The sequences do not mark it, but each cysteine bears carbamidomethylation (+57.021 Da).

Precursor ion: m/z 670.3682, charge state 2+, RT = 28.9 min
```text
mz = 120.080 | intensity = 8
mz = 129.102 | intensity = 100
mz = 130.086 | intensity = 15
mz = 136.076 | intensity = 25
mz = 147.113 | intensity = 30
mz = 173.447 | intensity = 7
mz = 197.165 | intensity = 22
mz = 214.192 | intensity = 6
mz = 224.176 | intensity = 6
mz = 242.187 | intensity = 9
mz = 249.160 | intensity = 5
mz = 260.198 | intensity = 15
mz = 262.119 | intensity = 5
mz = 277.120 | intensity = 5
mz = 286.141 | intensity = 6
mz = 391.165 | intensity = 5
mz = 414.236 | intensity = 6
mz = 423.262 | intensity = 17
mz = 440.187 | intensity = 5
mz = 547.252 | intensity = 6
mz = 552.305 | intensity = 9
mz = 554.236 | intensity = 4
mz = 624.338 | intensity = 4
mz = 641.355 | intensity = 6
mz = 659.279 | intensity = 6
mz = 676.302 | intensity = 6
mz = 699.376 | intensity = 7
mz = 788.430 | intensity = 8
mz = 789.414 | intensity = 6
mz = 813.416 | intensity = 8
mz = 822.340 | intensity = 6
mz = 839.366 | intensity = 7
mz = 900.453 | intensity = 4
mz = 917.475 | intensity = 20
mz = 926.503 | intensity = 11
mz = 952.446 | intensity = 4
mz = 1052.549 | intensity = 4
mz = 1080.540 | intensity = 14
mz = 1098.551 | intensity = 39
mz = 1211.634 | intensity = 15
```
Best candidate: KIGDLNFEYIK
Confidence: near certain, 99%
Runners-up: none found
Mass error: +2.6 ppm
Bond coverage: 9 of 10
Taxon: Fusobacterium nucleatum
Measured neutral mass: 1338.722 Da
Fragment annotation:
```text
mz = 120.080 | intensity = 8 | assignment = imm F
mz = 129.102 | intensity = 100 | assignment = y1-H2O
mz = 130.086 | intensity = 15 | assignment = y1-NH3
mz = 136.076 | intensity = 25 | assignment = imm Y
mz = 147.113 | intensity = 30 | assignment = y1
mz = 173.447 | intensity = 7 | assignment = unknown
mz = 197.165 | intensity = 22 | assignment = unknown
mz = 214.192 | intensity = 6 | assignment = a2
mz = 224.176 | intensity = 6 | assignment = b2-H2O
mz = 242.187 | intensity = 9 | assignment = b2
mz = 249.160 | intensity = 5 | assignment = unknown
mz = 260.198 | intensity = 15 | assignment = y2
mz = 262.119 | intensity = 5 | assignment = int NF
mz = 277.120 | intensity = 5 | assignment = int FE
mz = 286.141 | intensity = 6 | assignment = int IGD
mz = 391.165 | intensity = 5 | assignment = int NFE
mz = 414.236 | intensity = 6 | assignment = b4
mz = 423.262 | intensity = 17 | assignment = y3
mz = 440.187 | intensity = 5 | assignment = unknown
mz = 547.252 | intensity = 6 | assignment = unknown
mz = 552.305 | intensity = 9 | assignment = y4
mz = 554.236 | intensity = 4 | assignment = unknown
mz = 624.338 | intensity = 4 | assignment = b6-NH3
mz = 641.355 | intensity = 6 | assignment = unknown
mz = 659.279 | intensity = 6 | assignment = unknown
mz = 676.302 | intensity = 6 | assignment = unknown
mz = 699.376 | intensity = 7 | assignment = y5
mz = 788.430 | intensity = 8 | assignment = b7
mz = 789.414 | intensity = 6 | assignment = unknown
mz = 813.416 | intensity = 8 | assignment = y6
mz = 822.340 | intensity = 6 | assignment = unknown
mz = 839.366 | intensity = 7 | assignment = unknown
mz = 900.453 | intensity = 4 | assignment = b8-NH3
mz = 917.475 | intensity = 20 | assignment = b8
mz = 926.503 | intensity = 11 | assignment = y7
mz = 952.446 | intensity = 4 | assignment = unknown
mz = 1052.549 | intensity = 4 | assignment = a9
mz = 1080.540 | intensity = 14 | assignment = b9
mz = 1098.551 | intensity = 39 | assignment = y9
mz = 1211.634 | intensity = 15 | assignment = y10
```

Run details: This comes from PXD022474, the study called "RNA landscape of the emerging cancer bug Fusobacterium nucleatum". Source species: Fusobacterium nucleatum subsp. nucleatum ATCC 23726. Sample details: strain: ATCC 23726. The digestion used trypsin. Acquisition details: instrument Orbitrap Fusion, fragmentation HCD.